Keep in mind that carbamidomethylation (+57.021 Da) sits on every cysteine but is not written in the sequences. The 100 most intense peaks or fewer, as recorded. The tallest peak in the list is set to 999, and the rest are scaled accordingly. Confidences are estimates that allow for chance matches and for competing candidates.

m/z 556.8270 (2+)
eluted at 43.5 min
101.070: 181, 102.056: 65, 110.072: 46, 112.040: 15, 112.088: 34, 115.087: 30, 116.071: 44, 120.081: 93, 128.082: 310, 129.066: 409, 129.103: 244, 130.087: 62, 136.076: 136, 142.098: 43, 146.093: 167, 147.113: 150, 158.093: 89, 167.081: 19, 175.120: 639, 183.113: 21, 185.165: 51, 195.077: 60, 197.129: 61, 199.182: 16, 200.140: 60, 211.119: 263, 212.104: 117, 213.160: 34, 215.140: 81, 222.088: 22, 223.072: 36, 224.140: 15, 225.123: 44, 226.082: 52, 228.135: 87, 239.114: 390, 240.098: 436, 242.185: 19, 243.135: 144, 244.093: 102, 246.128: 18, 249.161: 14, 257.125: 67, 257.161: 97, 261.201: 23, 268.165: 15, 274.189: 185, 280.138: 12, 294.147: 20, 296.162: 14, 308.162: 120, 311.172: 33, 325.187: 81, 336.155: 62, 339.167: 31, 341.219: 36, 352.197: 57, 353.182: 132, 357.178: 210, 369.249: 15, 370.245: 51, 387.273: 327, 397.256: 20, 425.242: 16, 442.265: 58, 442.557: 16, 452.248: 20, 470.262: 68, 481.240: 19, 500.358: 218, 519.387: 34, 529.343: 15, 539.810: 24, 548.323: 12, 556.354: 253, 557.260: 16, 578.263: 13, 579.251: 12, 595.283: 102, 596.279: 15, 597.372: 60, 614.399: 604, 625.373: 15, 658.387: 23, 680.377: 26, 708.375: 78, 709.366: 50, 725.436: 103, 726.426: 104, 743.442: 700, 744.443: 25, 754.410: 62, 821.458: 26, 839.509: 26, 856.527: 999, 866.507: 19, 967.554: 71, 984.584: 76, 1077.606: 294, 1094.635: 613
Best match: QQLENIIVR (confidence 0.99)
Calculated mass: 1111.6350 Da
Share of listed intensity explained: 60%
Backbone bonds with an ion: 8 of 8
Explained peaks: 856.527 y7 | 743.442 y6 | 175.120 y1 | 614.399 y5 | 240.098 b2-NH3 | 239.114 b2-H2O | 387.273 y3 | 500.358 y4 | 357.178 internal-LEN | 274.189 y2 | 101.070 a1 | 243.135 internal-LE | 353.182 b3-NH3 | 725.436 y6-H2O | 244.093 internal-EN | 595.283 b5-H2O | 257.161 y2-NH3 | 158.093 y1-NH3 | 228.135 internal-NI | 215.140 internal-LE-CO | 708.375 b6-H2O | 984.584 y8 | 967.554 y8-NH3 | 470.262 internal-LENI | 257.125 b2 | 102.056 Imm-E | 597.372 y5-NH3 | 200.140 internal-NI-CO | 352.197 b3-H2O | 226.082 internal-EN-H2O | 370.245 y3-NH3 | 185.165 internal-IV-CO | 225.123 internal-LE-H2O | 341.219 internal-NII | 112.088 Imm-R-NH3 | 213.160 internal-IV | 339.167 internal-LEN-H2O | 821.458 b7-H2O | 744.443 y6 13C | 481.240 b4-H2O

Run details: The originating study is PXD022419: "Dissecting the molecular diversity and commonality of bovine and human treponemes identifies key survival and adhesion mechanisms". Sample conditions: organism: Treponema sp. T19; material: cell pellet. Digestion: trypsin. Source instrument: Q Exactive.